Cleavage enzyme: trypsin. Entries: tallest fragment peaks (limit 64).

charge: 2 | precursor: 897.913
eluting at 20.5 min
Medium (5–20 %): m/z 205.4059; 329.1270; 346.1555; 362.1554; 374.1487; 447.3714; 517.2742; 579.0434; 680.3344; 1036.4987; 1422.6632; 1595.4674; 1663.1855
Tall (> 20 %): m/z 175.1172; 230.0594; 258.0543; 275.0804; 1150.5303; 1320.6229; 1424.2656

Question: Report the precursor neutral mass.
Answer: The m/z less the proton mass (1.00728), all multiplied by 2, is 1793.811 Da.

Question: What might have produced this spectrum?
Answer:
- C[+57.0215]NVTGLNNNQYQVDR (99%)

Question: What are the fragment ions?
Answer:
ion	m/z
y1	175.1172
b2-NH3	258.0543
b2	275.0804
a3	346.1555
b3	374.1487
y4	517.2742
y5	680.3344
y8	1036.4987
y9	1150.5303
y11	1320.6229

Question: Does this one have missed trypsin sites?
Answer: It has none.

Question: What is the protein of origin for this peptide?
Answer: Methyltransferase (ACA1_237870, L8GKC5), residues 122 to 136.

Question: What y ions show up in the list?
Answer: y1, y4, y5, y8, y9 and y11.